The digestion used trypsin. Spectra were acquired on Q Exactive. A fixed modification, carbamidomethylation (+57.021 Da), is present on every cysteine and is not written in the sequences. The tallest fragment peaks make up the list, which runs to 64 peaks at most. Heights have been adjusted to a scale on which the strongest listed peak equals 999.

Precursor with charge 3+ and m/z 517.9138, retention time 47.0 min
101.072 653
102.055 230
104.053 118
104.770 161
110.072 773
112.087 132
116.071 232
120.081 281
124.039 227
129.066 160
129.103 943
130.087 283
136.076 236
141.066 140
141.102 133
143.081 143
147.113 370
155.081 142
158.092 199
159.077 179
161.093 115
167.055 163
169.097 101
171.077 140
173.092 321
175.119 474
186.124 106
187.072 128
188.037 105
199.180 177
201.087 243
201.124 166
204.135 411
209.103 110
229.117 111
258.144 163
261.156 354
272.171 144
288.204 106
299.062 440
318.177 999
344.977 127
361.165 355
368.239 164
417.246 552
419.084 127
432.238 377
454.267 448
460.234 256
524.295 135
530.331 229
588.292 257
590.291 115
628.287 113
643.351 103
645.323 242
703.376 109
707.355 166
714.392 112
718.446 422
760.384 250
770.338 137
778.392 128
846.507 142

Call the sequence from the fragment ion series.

For precursor m/z 517.9138 and charge 3+: neutral mass 1550.720 Da.

y ions read from the C-terminal end; the starting point is water plus a proton (19.018):
y1 147.113: +128.095 = K
y2 204.135: +57.022 = G
y3 261.156: +57.021 = G
y4 318.177: +57.021 = G
y5 417.246: +99.069 = V
y6 530.331: +113.085 = L/I
y8 760.384: +230.053 = a mass that would fit D + D
What remains between the final y ion and the whole peptide (MH+)? 791.34 = a stretch of undetermined residues

The b-ion series, read from the N-terminus, with a start of 1.007 (one proton):
b? 361.165: +360.158 = a stretch of undetermined residues
b? 460.234: +99.069 = V
b? 588.292: +128.058 = Q

b 588.292 plus y 760.384 differs from the neutral mass plus two protons by 204.06 = a gap consistent with G + M(+15.99)

So far the sequence reads [gap 360.158]VQ[gap 204.06][gap 230.053]LVGGGK, with masses in place of the unread parts. L is written for L/I.

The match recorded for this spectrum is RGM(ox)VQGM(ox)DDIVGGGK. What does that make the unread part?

360.158 Da is RGM(ox), whose residues add up to 360.158.
204.06 Da is GM(ox), whose residues add up to 204.057.
230.053 Da is DD, whose residues add up to 230.054.
Calculated mass 1550.718 Da; observed 1550.720 Da.

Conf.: secure, 99%
Peak assignments: 101.072 is imm. Q | 104.053 is imm. M | 112.087 is imm. R-NH3 | 129.103 is y1-H2O | 130.087 is y1-NH3 | 147.113 is y1 | 186.124 is y2-H2O | 204.135 is y2 | 261.156 is y3 | 318.177 is y4 | 361.165 is b3 | 417.246 is y5 | 432.238 is a4 | 460.234 is b4 | 524.295 is b5-CH4SO | 530.331 is y6 | 588.292 is b5 | 628.287 is b6-NH3 | 760.384 is y8